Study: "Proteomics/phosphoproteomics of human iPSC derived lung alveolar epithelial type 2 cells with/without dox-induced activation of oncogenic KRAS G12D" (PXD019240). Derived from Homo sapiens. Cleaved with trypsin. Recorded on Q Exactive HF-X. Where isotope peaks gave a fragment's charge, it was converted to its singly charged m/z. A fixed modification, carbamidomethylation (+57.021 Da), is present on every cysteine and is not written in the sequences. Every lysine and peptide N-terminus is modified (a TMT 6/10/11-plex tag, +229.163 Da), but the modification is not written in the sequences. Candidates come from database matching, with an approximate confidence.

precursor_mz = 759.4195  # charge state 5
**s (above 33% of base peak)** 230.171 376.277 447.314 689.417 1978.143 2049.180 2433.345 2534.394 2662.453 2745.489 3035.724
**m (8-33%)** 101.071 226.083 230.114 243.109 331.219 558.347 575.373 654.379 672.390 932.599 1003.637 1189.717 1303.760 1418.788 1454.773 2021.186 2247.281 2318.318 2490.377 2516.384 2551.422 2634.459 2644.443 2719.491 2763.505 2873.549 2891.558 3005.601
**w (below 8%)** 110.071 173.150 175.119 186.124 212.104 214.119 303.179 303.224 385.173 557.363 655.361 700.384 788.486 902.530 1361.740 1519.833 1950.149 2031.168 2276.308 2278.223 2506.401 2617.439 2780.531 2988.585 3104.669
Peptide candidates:
1) TPFKAWNDTTKAPTADTQTQNVNQAK - 99%
PTMs: only the fixed ones; Elemental formula: C156[13C]16H274N40[15N]4O51; Calculated monoisotopic mass: 3792.0618 Da; Bonds covered: 21 of 25; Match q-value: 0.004; Protein: Melanoma-associated antigen D1 (MAGED1, Q9Y5V3); Order not fixed by the main ion series: P2-K4, T10-K11, P13-T14
Fragment ions:
mz,ion
376.277,y1
447.314,y2
575.373,y3
689.417,y4
788.486,y5
902.530,y6
331.219,b1
932.599,b4
1003.637,b5
1189.717,b6
1303.760,b7
1418.788,b8
1519.833,b9
1978.143,b11
2049.180,b12
2247.281,b14
2318.318,b15
2433.345,b16
2534.394,b17
2662.453,b18
2763.505,b19
2891.558,b20
3005.601,b21
3104.669,b22
557.363,y3-H2O
558.347,y3-NH3
672.390,y4-NH3
2031.168,b12-H2O
2516.384,b17-H2O
2644.443,b18-H2O
2745.489,b19-H2O
2873.549,b20-H2O
2988.585,b21-NH3
303.224,a1
1950.149,a11
2021.186,a12
2506.401,a17
2634.459,a18
186.124,int NV-CO
212.104,int TQ-H2O
214.119,int NV
230.114,int TQ
243.109,int QN
385.173,int PTAD
101.071,immonium Q
230.171,whole tag